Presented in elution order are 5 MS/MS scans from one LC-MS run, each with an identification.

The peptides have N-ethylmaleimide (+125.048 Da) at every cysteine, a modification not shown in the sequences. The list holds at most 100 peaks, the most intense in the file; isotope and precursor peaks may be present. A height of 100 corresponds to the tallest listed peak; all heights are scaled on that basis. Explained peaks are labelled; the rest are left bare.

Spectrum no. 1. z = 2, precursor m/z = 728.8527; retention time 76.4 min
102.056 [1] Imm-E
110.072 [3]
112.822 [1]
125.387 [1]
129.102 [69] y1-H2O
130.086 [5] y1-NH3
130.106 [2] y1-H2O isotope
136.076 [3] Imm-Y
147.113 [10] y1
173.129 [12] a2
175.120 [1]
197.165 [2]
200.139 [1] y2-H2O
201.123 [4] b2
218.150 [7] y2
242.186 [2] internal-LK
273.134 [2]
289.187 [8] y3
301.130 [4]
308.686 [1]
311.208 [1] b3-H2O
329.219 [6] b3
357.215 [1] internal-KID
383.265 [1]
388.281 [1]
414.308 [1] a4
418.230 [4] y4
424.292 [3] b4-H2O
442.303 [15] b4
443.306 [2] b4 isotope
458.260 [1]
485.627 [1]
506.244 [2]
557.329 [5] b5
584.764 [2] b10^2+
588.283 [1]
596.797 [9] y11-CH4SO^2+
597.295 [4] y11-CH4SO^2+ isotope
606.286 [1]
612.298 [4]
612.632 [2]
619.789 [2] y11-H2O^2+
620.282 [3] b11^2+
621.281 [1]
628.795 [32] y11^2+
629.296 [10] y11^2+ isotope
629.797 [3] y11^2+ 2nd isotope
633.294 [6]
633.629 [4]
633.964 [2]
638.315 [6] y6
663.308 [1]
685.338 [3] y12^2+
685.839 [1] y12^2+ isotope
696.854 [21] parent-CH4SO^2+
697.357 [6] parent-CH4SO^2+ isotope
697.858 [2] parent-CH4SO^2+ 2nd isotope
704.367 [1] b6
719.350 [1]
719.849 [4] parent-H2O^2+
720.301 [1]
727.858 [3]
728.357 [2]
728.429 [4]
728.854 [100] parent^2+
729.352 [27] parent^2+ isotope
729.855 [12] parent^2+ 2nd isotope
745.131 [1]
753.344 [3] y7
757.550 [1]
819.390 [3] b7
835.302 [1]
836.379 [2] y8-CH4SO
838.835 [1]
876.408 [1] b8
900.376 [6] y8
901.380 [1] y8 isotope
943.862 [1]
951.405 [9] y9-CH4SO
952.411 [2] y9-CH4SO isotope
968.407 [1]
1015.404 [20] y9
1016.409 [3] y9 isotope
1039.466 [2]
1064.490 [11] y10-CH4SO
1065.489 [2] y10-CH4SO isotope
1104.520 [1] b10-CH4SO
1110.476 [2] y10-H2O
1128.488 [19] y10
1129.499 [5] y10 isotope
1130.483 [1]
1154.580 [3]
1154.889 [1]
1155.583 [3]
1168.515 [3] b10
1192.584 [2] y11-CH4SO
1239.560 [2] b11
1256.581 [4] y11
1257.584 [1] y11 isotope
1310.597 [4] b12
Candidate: SLKIDM[+15.9949]DGYEAAK (very high)
Modified residues: oxidation on M6 | Chemical formula: C62H101N15O23S | Monoisotopic mass: 1455.6915 Da | Share of listed intensity explained: 88%

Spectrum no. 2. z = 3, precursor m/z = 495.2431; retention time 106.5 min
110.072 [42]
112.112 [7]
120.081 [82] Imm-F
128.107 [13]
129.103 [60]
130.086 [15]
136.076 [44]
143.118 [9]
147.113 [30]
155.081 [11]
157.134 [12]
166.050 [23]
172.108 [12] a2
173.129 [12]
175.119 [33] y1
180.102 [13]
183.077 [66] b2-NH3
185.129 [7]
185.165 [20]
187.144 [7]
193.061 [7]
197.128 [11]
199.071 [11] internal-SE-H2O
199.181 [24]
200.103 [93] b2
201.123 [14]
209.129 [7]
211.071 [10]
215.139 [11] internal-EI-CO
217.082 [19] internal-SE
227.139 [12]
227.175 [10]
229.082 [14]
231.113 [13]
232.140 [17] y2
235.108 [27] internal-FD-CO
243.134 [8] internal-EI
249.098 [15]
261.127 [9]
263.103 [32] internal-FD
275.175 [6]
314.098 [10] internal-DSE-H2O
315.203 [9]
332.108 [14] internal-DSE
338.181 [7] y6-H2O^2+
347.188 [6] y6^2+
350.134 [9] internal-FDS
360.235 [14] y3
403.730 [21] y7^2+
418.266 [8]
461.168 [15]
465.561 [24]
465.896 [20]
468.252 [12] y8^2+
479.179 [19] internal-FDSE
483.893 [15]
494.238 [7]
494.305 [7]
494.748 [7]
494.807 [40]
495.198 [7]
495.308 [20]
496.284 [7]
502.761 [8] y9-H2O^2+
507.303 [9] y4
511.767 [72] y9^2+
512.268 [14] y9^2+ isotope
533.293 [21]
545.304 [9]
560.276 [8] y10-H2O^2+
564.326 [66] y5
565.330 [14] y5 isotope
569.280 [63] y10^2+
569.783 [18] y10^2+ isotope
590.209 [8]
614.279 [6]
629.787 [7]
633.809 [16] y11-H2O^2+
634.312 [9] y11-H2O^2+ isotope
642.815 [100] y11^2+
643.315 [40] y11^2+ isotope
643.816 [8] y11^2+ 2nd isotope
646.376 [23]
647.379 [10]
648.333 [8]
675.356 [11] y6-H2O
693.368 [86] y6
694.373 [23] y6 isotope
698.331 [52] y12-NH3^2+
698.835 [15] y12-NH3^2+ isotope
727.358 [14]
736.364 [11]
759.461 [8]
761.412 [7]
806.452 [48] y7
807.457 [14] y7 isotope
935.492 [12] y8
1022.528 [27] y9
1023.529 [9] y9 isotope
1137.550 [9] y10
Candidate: AQFDSEIEGFKGR (very high)
Modified residues: none | Chemical formula: C65H98N18O22 | Monoisotopic mass: 1482.7103 Da | Share of listed intensity explained: 61%

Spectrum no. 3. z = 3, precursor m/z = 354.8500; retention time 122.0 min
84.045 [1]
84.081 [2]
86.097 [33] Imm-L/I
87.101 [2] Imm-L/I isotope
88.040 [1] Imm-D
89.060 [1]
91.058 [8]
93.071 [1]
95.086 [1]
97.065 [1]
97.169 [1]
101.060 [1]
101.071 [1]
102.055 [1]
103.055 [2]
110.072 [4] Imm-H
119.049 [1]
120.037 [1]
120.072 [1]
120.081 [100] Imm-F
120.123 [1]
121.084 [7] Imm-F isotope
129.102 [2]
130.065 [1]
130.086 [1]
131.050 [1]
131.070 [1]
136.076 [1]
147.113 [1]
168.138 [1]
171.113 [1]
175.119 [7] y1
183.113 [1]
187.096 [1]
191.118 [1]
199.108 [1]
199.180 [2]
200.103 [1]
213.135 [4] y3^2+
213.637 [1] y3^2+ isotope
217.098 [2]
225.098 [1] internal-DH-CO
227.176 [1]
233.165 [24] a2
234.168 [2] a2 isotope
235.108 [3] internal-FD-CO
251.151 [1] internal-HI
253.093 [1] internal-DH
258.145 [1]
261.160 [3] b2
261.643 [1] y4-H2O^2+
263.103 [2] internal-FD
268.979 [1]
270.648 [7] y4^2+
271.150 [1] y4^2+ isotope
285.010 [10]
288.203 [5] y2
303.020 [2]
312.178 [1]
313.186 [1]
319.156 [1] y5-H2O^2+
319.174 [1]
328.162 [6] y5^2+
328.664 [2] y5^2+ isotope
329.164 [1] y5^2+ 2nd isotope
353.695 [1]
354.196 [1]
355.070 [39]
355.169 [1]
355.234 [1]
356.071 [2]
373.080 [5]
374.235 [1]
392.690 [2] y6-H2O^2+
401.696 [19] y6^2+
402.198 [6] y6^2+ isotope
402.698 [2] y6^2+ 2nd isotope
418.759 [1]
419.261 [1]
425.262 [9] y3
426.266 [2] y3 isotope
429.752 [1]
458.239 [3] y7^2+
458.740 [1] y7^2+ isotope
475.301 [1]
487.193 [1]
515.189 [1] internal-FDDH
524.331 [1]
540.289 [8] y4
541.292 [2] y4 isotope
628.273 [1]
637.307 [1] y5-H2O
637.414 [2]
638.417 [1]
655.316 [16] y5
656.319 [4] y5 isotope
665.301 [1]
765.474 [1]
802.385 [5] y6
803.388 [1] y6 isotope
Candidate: FLFDDHIR (very high)
Modified residues: none | Chemical formula: C50H71N13O13 | Monoisotopic mass: 1061.5294 Da | Share of listed intensity explained: 73%

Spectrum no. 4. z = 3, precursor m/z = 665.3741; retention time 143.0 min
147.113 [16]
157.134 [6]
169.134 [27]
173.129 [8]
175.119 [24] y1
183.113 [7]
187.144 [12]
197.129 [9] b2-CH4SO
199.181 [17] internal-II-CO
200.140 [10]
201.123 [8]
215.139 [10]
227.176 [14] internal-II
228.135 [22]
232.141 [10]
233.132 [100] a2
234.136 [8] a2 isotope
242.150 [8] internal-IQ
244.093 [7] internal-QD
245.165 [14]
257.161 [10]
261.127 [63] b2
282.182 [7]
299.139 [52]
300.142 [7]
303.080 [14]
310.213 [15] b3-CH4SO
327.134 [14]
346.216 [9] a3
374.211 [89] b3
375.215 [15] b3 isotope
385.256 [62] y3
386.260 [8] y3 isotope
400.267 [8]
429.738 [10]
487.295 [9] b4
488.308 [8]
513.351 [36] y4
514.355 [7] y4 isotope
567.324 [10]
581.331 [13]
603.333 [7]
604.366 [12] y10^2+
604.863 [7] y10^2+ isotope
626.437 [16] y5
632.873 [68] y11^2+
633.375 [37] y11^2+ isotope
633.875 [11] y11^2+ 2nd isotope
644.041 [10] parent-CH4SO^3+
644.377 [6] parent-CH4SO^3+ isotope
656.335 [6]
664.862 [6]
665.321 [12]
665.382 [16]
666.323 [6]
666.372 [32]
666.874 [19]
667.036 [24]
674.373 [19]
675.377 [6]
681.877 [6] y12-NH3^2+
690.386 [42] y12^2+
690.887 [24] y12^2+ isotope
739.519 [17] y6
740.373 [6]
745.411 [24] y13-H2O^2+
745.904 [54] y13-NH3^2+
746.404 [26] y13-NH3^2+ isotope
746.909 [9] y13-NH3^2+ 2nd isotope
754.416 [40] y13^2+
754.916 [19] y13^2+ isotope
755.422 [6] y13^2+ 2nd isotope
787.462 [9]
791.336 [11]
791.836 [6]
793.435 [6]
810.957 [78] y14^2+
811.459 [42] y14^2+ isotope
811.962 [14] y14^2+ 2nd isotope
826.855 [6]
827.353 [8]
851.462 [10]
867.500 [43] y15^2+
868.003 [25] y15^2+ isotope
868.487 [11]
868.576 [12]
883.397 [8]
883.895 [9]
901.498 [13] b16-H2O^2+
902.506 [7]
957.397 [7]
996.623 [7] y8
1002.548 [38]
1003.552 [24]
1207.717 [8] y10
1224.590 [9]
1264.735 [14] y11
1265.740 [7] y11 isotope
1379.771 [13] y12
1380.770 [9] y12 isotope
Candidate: M[+15.9949]IIIQDGPNQELIKPLR (very high)
Modified residues: oxidation on M1 | Chemical formula: C88H152N24O26S | Monoisotopic mass: 1993.1030 Da | Share of listed intensity explained: 65%

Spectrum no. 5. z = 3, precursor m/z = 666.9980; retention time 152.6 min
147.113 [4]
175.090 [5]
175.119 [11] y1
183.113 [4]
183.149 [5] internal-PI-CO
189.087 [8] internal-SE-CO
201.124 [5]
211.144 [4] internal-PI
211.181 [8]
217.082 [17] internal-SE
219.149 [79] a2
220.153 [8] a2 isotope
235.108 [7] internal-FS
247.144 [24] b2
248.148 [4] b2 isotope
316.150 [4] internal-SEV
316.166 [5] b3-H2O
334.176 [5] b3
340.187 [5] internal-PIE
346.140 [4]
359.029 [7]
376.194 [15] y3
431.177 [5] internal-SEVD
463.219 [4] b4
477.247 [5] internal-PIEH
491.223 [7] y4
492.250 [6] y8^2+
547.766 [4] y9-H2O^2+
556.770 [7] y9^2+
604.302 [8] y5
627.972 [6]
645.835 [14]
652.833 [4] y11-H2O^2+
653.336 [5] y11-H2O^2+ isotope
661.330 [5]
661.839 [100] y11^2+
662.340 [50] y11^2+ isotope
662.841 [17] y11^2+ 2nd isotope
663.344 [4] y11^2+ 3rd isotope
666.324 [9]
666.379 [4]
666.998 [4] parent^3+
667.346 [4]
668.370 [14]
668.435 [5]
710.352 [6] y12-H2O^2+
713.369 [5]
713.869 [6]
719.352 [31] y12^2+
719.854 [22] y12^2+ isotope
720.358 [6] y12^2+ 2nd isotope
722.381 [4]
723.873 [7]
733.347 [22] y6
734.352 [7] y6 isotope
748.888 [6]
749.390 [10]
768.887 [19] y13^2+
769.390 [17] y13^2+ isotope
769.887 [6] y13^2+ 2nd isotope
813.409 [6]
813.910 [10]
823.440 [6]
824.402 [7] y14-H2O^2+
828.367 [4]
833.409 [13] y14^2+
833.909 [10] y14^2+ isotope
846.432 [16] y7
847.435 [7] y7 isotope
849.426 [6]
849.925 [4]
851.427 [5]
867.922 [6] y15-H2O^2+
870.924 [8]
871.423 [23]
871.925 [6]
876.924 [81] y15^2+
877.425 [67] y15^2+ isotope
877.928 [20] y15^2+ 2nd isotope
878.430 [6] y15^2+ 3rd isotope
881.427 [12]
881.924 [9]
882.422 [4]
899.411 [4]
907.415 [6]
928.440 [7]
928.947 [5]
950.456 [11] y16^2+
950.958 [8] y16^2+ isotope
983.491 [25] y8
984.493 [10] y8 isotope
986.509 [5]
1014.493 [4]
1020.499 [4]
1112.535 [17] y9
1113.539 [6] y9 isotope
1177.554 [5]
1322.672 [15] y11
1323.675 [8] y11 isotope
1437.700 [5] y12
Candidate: VFSEVDPIEHIEIDNSR (very high)
Modified residues: none | Chemical formula: C87H135N23O31 | Monoisotopic mass: 1997.9694 Da | Share of listed intensity explained: 76%

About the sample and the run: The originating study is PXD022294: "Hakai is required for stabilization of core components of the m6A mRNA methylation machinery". This one is from Drosophila melanogaster. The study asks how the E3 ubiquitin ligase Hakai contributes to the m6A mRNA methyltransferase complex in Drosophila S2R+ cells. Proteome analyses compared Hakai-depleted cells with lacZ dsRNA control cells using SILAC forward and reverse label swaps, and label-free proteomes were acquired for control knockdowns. S2R+ cells depleted by dsRNA over 6 days, MG132 for 6 h before RIPA lysis; SILAC heavy/light lysates mixed 1:1, in-gel trypsin digestion, C18 StageTips; LC-MS/MS on Q Exactive Plus, MaxQuant quantification. Conditions of this sample: strain: S2R+; material: cells; genotype: control knockdown (lacZ dsRNA). Proteins were cut into peptides with trypsin. These are HCD spectra acquired on Q Exactive Plus.